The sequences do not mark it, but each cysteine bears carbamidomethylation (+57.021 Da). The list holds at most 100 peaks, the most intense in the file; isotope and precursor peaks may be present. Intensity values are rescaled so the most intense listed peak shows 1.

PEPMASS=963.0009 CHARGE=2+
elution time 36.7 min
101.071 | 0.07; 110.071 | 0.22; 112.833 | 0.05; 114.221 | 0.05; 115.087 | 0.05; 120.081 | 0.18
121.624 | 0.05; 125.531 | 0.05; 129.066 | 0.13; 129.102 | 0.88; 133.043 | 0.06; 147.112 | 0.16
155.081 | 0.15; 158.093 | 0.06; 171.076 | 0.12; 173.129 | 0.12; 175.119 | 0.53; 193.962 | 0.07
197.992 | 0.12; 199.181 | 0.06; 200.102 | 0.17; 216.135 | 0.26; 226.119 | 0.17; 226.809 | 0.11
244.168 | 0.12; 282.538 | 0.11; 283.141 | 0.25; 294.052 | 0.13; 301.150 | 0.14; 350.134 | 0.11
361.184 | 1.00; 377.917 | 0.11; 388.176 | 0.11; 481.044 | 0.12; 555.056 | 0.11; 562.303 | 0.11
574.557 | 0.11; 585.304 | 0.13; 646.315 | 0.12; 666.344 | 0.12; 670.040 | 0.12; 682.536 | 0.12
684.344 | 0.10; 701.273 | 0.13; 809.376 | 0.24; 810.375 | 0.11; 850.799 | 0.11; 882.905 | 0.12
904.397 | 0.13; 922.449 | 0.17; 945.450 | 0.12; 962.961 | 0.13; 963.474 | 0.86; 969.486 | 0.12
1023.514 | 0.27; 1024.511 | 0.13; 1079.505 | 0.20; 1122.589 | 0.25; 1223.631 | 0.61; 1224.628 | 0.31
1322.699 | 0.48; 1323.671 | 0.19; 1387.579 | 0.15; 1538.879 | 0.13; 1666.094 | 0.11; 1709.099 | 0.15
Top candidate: GAATSSKVTVTLYGLDGER
Confidence: 99%
Elemental formula: C82H137N23O30
Calculated monoisotopic mass: 1923.9902 Da
Precursor mass error: -1.5 ppm
Intensity explained: 43%
Cleavages seen: 12 of 18
Peak identities:
| m/z | ion |
|---|---|
| 175.119 | y_1 |
| 361.184 | y_3 |
| 646.315 | y_6 |
| 809.376 | y_7 |
| 1023.514 | y_9 |
| 1122.589 | y_10 |
| 1223.631 | y_11 |
| 1322.699 | y_12 |
| 129.066 | b_2 |
| 200.102 | b_3 |
| 301.150 | b_4 |
| 388.176 | b_5 |
| 158.093 | y_1-NH3 |
| 283.141 | b_4-H2O |
| 585.304 | b_7-H2O |
| 101.071 | a_2 |
| 216.135 | int SK |
| 810.375 | y_7 isotope |
| 1024.511 | y_9 isotope |
| 1224.628 | y_11 isotope |

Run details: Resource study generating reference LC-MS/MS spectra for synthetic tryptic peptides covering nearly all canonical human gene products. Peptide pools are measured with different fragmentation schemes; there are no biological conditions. Conditions of this sample: run type: standard. The peptide ions were fragmented by HCD. Sample: chemically synthesised peptides.